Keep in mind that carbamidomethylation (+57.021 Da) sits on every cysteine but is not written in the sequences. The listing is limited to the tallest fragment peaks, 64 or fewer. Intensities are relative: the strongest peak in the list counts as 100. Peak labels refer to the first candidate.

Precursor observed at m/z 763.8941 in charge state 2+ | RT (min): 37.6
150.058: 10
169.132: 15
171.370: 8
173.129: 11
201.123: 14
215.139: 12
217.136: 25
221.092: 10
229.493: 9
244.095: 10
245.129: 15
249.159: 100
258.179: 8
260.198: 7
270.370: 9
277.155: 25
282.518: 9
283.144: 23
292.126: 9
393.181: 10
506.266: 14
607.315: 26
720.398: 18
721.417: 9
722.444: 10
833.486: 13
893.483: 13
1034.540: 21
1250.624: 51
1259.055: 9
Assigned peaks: y3 393.181, y4 506.266, y5 607.315, y6 720.398, y7 833.486, y9 1034.540, y11 1250.624, b2 277.155, a2 249.159, int. LS-CO 173.129, int. LS 201.123, int. LT 215.139
Peptide: YLSESNLLTLMDK
P(correct): 99%
PTMs: none | Calculated monoisotopic mass: 1525.7698 Da | Mass error: +2.5 ppm | Matched intensity: 60% | Backbone bonds with an ion: 7 of 12 | Observed mass: 1525.774 Da

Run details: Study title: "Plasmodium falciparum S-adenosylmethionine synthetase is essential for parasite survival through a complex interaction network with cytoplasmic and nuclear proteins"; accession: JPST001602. Sample conditions: organism: Plasmodium falciparum; strain: NF54; extract: streptavidin pull-down of biotinylated proteins; method: nanoLC-MS/MS Orbitrap Exploris 480 DDA positive mode. The proteins were cleaved with trypsin. Ion dissociation was performed by HCD.